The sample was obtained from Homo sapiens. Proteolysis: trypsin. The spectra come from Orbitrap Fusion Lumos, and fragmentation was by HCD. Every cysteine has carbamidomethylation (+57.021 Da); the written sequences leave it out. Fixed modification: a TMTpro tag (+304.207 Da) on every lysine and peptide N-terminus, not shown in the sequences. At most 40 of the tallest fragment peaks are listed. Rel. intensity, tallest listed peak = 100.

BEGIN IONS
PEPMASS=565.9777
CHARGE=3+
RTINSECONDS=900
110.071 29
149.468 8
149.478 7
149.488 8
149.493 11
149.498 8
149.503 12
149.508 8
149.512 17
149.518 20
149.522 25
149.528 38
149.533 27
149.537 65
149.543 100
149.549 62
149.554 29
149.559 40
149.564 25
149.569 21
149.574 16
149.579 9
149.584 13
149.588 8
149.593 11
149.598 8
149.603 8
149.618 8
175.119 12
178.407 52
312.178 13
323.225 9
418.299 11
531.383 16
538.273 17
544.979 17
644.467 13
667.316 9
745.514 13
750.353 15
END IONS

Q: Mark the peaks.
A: 175.119 -> y1 +R, 312.178 -> y2 +H, 538.273 -> y4 +PE, 667.316 -> y5 +E, 418.299 -> b1 +L, 531.383 -> b2 +I, 644.467 -> b3 +L, 745.514 -> b4 +T, 750.353 -> y6-CH4SO, 110.071 -> Imm-H

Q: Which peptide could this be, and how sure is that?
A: LILTHM(ox)EPEHR
P(correct): 99%

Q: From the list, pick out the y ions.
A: y1, y2, y4 and y5.

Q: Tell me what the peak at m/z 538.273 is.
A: The peak at m/z 538.273 is the ion y4, which here means the last 4 residues (PEHR), charge 1+.